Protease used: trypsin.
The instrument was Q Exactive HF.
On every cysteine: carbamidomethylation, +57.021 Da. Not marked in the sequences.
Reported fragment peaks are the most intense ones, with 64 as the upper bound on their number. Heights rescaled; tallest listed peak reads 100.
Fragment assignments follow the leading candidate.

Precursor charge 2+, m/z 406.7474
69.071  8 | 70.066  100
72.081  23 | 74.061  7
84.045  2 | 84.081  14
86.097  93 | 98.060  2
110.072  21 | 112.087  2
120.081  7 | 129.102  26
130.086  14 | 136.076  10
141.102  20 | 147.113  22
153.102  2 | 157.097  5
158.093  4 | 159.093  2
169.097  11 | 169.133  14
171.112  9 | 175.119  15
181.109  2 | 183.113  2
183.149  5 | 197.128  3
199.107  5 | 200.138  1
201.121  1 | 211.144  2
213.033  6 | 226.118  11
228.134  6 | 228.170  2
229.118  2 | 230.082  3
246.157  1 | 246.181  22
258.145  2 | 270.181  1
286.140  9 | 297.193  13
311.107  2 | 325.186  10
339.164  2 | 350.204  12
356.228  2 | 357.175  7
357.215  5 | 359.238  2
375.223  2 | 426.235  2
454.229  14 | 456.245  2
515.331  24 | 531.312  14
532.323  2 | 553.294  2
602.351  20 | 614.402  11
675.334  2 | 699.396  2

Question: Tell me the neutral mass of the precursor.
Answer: Result 811.480 Da; calc: (m/z − 1.00728) × 2.

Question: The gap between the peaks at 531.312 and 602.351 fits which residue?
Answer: With a residue mass of 71.037, alanine (A) matches the gap of 71.039.

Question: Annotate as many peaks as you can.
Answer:
  147.11 y1 +K
  246.18 y2 +V
  375.22 y3 +E
  531.31 y5 +GV
  602.35 y6 +A
  350.20 y7²⁺ +P
  211.14 b2 +IP
  129.10 y1-H2O
  130.09 y1-NH3
  228.17 y2-H2O
  357.22 y3-H2O
  183.15 a2
  141.10 internal PA-CO
  157.10 internal GV
  169.10 internal PA
  201.12 internal VE-CO
  226.12 internal PAG
  228.13 internal AGV
  229.12 internal VE
  286.14 internal GVE
  325.19 internal PAGV
  357.18 internal AGVE
  454.23 internal PAGVE
  553.29 internal PAGVEV
  70.07 immonium P
  72.08 immonium V
  84.05 immonium E-H2O
  84.08 immonium K-NH3
  86.10 immonium L/I

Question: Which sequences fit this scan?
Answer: {"IPAGVEVK": "98%"}

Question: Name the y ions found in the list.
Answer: y1, y2, y3, y5, y6 and y7.

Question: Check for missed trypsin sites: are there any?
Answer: None.